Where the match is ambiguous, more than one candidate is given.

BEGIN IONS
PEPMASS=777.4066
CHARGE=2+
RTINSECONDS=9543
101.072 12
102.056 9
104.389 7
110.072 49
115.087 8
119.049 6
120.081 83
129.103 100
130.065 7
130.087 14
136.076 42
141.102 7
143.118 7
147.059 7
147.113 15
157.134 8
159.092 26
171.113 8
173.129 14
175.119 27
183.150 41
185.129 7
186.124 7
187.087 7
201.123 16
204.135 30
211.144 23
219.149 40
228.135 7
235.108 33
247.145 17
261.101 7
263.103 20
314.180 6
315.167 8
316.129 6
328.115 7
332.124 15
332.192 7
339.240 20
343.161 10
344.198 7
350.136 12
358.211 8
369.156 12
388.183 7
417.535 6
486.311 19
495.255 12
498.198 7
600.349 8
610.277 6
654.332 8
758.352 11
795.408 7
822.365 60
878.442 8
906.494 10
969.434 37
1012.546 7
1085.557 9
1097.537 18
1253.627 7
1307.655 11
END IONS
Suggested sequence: VFPLKFPDDYQGK
Probability correct: 99%
Mods: none
Mass error: +3.9 ppm
Share of listed intensity explained: 55%
Bond coverage: 10 of 12
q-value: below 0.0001
Protein: Trigger factor (tig, Q7WK84)
Position in protein: 214-226
Ions assigned: 129.103 [y1-H2O]; 120.081 [imm(F)]; 822.365 [y7]; 136.076 [imm(Y)]; 219.149 [a2]; 969.434 [y8]; 204.135 [y2]; 339.240 [int. PLK]; 486.311 [int. FPLK]; 1097.537 [y9]; 247.145 [b2]; 147.113 [y1]; 130.087 [y1-NH3]; 495.255 [y4]; 101.072 [imm(Q)]; 1307.655 [y11]; 315.167 [y3-NH3]; 358.211 [b6-NH3++]; 654.332 [y11++]; 344.198 [b3]; 186.124 [y2-H2O]; 332.192 [y3]; 328.115 [int. PDD]; 610.277 [y5]; 314.180 [y3-H2O]

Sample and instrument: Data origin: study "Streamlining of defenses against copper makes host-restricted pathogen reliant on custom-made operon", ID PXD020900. Source species: Bordetella bronchiseptica. Conditions of this sample: material: cells; medium: Stainer-Scholte medium. Cleaved with trypsin. Tandem mass spectra were obtained on Q Exactive.